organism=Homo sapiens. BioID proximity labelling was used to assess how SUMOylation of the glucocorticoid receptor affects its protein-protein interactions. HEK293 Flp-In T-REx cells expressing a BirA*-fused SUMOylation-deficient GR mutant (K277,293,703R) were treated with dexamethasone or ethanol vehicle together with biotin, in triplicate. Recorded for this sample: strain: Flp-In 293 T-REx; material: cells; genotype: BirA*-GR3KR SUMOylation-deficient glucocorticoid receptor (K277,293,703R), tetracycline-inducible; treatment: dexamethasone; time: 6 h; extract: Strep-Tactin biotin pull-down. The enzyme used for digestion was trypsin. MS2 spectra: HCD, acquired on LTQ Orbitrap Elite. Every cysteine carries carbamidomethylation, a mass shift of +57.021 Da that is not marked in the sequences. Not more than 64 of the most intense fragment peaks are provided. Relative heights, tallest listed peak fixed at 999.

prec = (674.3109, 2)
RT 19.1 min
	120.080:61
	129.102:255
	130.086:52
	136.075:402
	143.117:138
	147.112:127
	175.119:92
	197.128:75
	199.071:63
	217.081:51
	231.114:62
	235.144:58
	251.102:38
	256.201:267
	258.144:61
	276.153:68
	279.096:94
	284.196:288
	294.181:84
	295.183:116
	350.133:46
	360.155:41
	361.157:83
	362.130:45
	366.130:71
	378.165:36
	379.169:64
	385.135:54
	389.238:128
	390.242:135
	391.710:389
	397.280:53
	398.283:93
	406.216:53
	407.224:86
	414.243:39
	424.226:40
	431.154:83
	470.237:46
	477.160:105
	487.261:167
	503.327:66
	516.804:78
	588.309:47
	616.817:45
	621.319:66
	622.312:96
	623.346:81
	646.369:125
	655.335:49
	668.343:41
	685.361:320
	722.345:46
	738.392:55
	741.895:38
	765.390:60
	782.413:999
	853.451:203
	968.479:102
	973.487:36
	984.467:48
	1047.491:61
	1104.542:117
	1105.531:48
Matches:
1. ESYDAPPTPSGAR, 0.99
Mods: none | Molecular formula: C57H86N16O22 | Monoisotopic mass: 1346.6103 Da | Intensity explained: 47% | Bonds covered: 8 of 12 | Source protein: ATPase WRNIP1 (WRNIP1, Q96S55) | Species: Homo sapiens | Precursor neutral mass: 1346.607 Da | Residues whose order the peaks leave open: E1-S2, P9-A12
Explained peaks:
  136.08 imm Y
  175.12 y1
  199.07 b2-H2O
  217.08 b2
  251.10 int SY
  279.10 int YD
  350.13 int YDA
  362.13 b3-H2O
  366.13 int SYD
  391.71 y8^2
  470.24 y5-NH3
  477.16 b4-H2O
  487.26 y5
  588.31 y6
  685.36 y7
  765.39 y8-NH3
  782.41 y8
  853.45 y9
  968.48 y10